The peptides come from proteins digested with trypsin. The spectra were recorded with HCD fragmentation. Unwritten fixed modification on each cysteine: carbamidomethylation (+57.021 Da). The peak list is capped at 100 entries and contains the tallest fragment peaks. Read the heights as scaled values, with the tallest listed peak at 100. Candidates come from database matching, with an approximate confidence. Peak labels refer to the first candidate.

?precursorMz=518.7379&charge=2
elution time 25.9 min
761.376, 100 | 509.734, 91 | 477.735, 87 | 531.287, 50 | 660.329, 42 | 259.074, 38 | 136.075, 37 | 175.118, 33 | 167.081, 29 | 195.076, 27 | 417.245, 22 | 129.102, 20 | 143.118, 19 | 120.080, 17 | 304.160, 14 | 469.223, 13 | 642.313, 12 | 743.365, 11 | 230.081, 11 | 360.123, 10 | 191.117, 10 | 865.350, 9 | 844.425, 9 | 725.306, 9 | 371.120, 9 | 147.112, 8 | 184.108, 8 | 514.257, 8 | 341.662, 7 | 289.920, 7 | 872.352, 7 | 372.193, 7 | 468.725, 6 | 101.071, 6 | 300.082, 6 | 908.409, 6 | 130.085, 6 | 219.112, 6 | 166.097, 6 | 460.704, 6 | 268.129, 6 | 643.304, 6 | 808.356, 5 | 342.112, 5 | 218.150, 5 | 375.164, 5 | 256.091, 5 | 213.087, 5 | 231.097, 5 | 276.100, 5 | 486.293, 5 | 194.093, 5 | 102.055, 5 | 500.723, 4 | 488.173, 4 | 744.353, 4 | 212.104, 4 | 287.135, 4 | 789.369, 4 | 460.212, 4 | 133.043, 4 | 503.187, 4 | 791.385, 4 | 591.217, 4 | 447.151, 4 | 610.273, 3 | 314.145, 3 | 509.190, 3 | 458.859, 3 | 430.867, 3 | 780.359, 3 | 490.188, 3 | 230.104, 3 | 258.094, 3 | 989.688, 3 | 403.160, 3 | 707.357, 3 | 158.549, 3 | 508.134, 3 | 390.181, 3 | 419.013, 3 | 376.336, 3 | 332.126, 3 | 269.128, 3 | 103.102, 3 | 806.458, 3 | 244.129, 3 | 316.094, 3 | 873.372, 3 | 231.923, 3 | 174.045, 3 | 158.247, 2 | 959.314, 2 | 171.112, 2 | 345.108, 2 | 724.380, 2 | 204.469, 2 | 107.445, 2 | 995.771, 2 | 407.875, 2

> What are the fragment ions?
a1 101.071; imm E 102.055; y1 175.118; b2-CH4SO 212.104; internal-TE-H2O 213.087; internal-TE 231.097; b2-NH3 259.074; b2 276.100; y2-NH3 287.135; y2 304.160; b3-NH3 360.123; y3 417.245; precursor-H2O²⁺ 509.734; y4-NH3 514.257; y4 531.287; y5-H2O 642.313; y5-NH3 643.304; y5 660.329; y6-H2O 743.365; y6-NH3 744.353; y6 761.376; y7 908.409

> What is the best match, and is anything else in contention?
QM[Oxidation]TENLER
Estimated confidence: 99%
Close rivals: none

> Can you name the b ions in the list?
b2.